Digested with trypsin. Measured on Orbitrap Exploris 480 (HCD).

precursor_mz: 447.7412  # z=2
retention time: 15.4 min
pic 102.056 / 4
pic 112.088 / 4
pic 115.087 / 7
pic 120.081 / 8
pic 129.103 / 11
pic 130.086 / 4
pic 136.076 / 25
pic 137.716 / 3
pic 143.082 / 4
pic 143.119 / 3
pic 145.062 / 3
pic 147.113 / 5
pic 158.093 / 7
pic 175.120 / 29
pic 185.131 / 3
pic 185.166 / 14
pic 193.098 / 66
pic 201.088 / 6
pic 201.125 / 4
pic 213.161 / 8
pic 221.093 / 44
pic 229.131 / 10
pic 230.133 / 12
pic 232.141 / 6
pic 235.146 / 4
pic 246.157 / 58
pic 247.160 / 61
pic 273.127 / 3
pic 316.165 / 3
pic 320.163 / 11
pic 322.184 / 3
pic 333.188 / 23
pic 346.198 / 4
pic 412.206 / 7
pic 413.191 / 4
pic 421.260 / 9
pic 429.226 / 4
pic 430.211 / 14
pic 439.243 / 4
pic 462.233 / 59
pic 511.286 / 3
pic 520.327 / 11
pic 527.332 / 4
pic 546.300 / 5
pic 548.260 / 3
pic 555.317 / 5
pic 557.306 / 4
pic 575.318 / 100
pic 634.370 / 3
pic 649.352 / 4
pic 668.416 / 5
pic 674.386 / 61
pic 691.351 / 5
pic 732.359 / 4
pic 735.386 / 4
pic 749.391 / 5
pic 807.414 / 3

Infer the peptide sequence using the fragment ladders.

The 2+ precursor ion, m/z 447.7412, has neutral mass 893.468 Da.

y ions, from the C-terminus, starting at water plus a proton (19.018):
y1 175.120: +156.102 = R
y2 232.141: +57.021 = G
y3 333.188: +101.047 = T
y4 462.233: +129.045 = E
y5 575.318: +113.085 = L/I
y6 674.386: +99.068 = V
Beyond the last y ion, up to the whole peptide (MH+): 220.09 = possibly G + Y

b series, reading in from the N-terminus, initial value a proton (1.007):
b2 221.093: +220.086 = possibly G + Y
b3 320.163: +99.070 = V

Result: {220.086}VLETGR, incomplete where a mass is shown. Mass does not tell L from I, so L stands for either.

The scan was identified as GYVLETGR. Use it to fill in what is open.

220.086: GY, 220.085 by calculation
The whole peptide comes to 893.461 Da, against 893.468 measured.

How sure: 99%
Ions assigned: immonium E 102.06 | immonium R-17 112.09 | immonium Y 136.08 | y1-17 158.09 | y1 175.12 | internal VL-28 185.17 | a2 193.10 | internal VL 213.16 | b2 221.09 | y2 232.14 | y3-17 316.17 | b3 320.16 | y3 333.19 | y4 462.23 | y5-18 557.31 | y5 575.32 | y6 674.39